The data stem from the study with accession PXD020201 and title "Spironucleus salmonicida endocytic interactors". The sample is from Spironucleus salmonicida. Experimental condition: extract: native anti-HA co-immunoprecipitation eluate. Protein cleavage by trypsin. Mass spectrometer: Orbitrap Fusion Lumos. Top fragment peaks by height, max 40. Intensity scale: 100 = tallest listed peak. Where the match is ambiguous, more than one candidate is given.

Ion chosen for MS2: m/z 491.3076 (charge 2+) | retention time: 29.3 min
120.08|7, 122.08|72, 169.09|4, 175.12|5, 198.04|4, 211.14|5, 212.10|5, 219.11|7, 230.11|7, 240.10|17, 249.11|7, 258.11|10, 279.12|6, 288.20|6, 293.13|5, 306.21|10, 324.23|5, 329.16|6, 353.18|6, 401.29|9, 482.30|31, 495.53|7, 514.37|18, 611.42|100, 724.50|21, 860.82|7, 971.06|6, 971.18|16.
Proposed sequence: QEIPLILR
Probability: 0.99
Competing matches: none found
Modified residues: none
Bond coverage: 6 of 7
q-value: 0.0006
Protein: Uncharacterized protein (SS50377_12780, V6LRS3)
Taxon: Spironucleus salmonicida
Measured neutral mass: 980.601 Da
Stretches of unproven order: Q1-E2
Fragment annotation: 175.12 = y1+, 211.14 = int IP, 230.11 = a2+, 240.10 = b2-H2O+, 258.11 = b2+, 288.20 = y2+, 306.21 = y5++, 324.23 = int IPL, 353.18 = b3-H2O+, 401.29 = y3+, 482.30 = precursor-H2O++, 514.37 = y4+, 611.42 = y5+, 724.50 = y6+